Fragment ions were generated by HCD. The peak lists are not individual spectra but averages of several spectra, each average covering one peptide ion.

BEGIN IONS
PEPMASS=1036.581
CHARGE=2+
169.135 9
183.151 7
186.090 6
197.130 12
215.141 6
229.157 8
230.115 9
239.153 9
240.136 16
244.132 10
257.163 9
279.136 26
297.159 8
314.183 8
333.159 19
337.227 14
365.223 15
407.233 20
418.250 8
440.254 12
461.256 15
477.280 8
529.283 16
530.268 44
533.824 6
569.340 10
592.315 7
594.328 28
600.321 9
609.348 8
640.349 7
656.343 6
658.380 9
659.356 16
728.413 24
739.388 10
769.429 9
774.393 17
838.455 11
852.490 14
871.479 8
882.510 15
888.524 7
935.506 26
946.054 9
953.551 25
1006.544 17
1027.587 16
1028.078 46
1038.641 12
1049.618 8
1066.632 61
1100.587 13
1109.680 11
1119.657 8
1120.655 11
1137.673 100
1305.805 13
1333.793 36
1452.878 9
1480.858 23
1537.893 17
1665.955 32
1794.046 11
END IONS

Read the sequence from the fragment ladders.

Precursor m/z 1036.581, charge 2+, neutral mass 2071.147 Da.

y ladder, starting at 19.018 for water plus a proton, read from the C-terminus:
y2 279.136: +260.118 = perhaps L/I + M(+15.99), or P + Y (order unknown)
y3 407.233: +128.097 = K
y5 592.315: +185.082 = perhaps A + N, or G + Q (order unknown)
y6 739.388: +147.073 = F
y7 838.455: +99.067 = V
y8 935.506: +97.051 = P
y9 1006.544: +71.038 = A
Delta (MH+ - last y): 1065.61 = a gap (residues unknown)

Here is the b series, read from the N-terminus and starting from a proton (1.007):
b? 656.343: +655.336 = a gap (residues unknown)
b? 769.429: +113.086 = L/I
b? 882.510: +113.081 = L/I
b? 953.551: +71.041 = A
b? 1066.632: +113.081 = L/I
b? 1137.673: +71.041 = A
b? 1333.793: +196.120 = perhaps P + V (order unknown)
b? 1480.858: +147.065 = F
b? 1537.893: +57.035 = G
b? 1665.955: +128.062 = Q
b? 1794.046: +128.091 = K
What remains between the final b ion and the whole peptide (MH+, less water)? 260.10 = perhaps E + M, or P + Y (order unknown)

That gives <655.336>LLALAPVFGQK<260.118>; these steps do not settle the rest. Mass does not tell L from I, so L stands for either.

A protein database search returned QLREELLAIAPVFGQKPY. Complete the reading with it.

655.336: QLREE, 655.329 by calculation
260.118: PY, 260.116 by calculation
The whole peptide comes to 2071.147 Da, against 2071.147 measured.

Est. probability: 99%
Fragment annotation: y2 at 279.136, y3 at 407.233, y5 at 592.315, y6 at 739.388, y7 at 838.455, y8 at 935.506, y9 at 1006.544, b5 at 656.343, b6 at 769.429, b7 at 882.510, b8 at 953.551, b9 at 1066.632, b9^2+ at 533.824, b10 at 1137.673, b10^2+ at 569.340, b12 at 1333.793, b13 at 1480.858, b14 at 1537.893, b15 at 1665.955, b16 at 1794.046, b17^2+ at 946.054, b9-NH3 at 1049.618, b10-NH3 at 1120.655, b11-NH3^2+ at 609.348, b16-H2O^2+ at 888.524, a9 at 1038.641, a10 at 1109.680, a12 at 1305.805, a13 at 1452.878, parent-H2O^2+ at 1027.587, parent-NH3^2+ at 1028.078, internal PV-CO at 169.135, internal GQ at 186.090, internal PV at 197.130, internal QK at 257.163, internal GQK at 314.183, internal FGQ at 333.159, internal FGQK at 461.256, internal PVFGQ at 529.283